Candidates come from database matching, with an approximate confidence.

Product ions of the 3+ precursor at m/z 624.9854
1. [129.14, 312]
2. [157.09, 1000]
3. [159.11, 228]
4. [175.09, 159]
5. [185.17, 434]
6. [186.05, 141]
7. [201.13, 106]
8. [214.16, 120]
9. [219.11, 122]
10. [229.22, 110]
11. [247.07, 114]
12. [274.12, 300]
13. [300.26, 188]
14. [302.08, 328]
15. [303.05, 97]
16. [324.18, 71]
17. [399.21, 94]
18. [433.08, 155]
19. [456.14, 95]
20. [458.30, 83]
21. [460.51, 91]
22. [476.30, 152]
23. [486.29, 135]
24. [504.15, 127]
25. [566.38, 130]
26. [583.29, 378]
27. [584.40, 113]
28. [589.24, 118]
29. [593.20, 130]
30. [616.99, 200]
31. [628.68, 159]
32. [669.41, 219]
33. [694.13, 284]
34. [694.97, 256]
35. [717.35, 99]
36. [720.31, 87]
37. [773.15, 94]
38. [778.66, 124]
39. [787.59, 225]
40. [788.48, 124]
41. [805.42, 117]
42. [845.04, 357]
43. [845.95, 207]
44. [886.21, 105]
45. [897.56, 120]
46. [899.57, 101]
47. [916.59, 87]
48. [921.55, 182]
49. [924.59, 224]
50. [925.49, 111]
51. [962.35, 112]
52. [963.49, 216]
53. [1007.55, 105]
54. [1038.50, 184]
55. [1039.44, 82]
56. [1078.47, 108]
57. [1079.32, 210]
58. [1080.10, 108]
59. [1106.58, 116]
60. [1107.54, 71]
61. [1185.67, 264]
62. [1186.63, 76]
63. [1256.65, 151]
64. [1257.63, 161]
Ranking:
- AIDWMAFAERVPPNQK, 99%
Modified residues: none | Calculated mass: 1871.9352 Da | Precursor mass error: -0.5 ppm | Cleavages seen: 6 of 15 | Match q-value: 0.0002 | Observed mass: 1871.934 Da
Assignments:
129.14 → y1-18
157.09 → a2
159.11 → imm(W)
185.17 → b2
300.26 → b3
486.29 → y4 or b4
566.38 → y5-17
583.29 → y5
584.40 → y5 M+1
589.24 → a5
593.20 → y10^2
787.59 → y13^2
845.04 → y14^2
1038.50 → y9
1039.44 → y9 M+1
1185.67 → y10
1186.63 → y10 M+1
1256.65 → y11

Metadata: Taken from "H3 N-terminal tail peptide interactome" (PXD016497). The sample was prepared from Xenopus laevis. Recorded for this sample: material: egg extract; extract: biotinylated H3.3 N-terminal tail peptide pull-down, streptavidin beads. Digestion: trypsin. Fragment spectra were generated by HCD and measured on Orbitrap Fusion. Fragment masses are of low resolution, good to about 0.5 m/z.